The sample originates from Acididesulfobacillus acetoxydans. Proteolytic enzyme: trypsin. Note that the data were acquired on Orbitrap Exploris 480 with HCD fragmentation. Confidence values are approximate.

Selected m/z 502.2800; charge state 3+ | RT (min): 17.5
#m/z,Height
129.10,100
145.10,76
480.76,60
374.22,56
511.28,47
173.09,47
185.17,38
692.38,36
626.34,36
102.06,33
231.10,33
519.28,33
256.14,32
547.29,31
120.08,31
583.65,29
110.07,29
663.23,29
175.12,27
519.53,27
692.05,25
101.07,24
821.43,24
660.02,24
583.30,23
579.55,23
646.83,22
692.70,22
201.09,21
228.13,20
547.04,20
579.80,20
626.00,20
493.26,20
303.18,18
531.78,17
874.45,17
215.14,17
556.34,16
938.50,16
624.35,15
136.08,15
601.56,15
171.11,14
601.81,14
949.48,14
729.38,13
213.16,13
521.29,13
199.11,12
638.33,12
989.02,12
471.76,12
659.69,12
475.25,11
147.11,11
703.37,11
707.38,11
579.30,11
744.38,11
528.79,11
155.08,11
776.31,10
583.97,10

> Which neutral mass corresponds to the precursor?
With 1.00728 as the proton mass, (m/z − 1.00728) × 3 = 1503.818 Da.

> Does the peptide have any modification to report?
Negative.

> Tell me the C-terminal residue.
That is arginine (R).

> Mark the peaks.
175.12 y1; 707.38 y6; 821.43 y7; 949.48 y8; 475.25 y8 2+; 531.78 y9 2+; 646.83 y11 2+; 703.37 y12 2+; 213.16 b2; 556.34 b5; 638.33 y11-NH3 2+; 185.17 a2; 101.07 imm(Q); 102.06 imm(E); 120.08 imm(F)

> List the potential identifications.
VLTEIQNGEFAKR
Estimated confidence: 0.99
Probable co-eluting peptide: TAEEPTKGELRDGKGYFLHAGAR, 5+, precursor 501.46. Ions: 173.09 b2; 303.18 y3; 374.22 y4; 511.28 y5; 624.35 y6